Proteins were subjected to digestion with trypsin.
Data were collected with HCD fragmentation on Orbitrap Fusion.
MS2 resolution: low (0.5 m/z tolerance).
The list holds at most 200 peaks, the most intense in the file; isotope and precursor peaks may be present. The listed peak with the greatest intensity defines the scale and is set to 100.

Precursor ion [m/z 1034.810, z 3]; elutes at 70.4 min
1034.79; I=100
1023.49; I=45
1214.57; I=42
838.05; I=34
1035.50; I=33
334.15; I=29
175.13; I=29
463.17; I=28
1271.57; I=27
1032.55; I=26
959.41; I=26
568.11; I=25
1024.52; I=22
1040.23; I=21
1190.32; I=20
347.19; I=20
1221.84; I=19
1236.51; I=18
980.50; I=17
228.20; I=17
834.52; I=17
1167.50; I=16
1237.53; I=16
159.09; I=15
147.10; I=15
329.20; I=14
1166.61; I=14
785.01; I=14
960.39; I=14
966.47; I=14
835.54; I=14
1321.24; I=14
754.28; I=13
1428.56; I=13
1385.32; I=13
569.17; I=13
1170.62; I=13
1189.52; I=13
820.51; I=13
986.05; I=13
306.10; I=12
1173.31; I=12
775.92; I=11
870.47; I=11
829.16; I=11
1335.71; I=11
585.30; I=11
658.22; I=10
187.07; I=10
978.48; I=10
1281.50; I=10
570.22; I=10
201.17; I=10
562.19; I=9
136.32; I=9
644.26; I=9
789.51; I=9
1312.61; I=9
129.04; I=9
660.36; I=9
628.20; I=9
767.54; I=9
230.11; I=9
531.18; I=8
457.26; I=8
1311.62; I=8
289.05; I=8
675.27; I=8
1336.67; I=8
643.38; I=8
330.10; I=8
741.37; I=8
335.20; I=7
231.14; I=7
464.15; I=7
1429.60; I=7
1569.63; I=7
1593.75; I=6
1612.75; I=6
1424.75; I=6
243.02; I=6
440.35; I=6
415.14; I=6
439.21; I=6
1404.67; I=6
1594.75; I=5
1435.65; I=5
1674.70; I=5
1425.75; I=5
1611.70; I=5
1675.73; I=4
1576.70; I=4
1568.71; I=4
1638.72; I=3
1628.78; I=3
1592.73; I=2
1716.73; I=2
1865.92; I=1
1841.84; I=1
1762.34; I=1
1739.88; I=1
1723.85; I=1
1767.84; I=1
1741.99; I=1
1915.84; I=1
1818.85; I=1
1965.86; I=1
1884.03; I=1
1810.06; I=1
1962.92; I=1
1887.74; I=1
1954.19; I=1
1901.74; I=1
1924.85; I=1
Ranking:
* WTDQSGQDRYTTEVVVN[Deamidated]VGGTM[Oxidation]QMLGGR - 0.50
* WTDQSGQDRYTTEVVVN[Deamidated]VGGTMQM[Oxidation]LGGR - 0.10
Peaks accounted for under the best match:
* 175.13 = y1
* 289.05 = y3
* 966.47 = y9
* 1023.49 = y10
* 1435.65 = y14
* 1214.57 = y22(2+)
* 829.16 = y23(3+)
* 531.18 = b4
* 675.27 = b6
* 1568.71 = b13
* 785.01 = b13(2+)
* 834.52 = b14(2+)
* 1040.23 = b18(2+)
* 1221.84 = b22(2+)
* 643.38 = y6-H2O
* 644.26 = y6-NH3
* 658.22 = b6-NH3
* 1962.92 = b17-H2O
* 159.09 = imm W
* 1024.52 = y10 isotope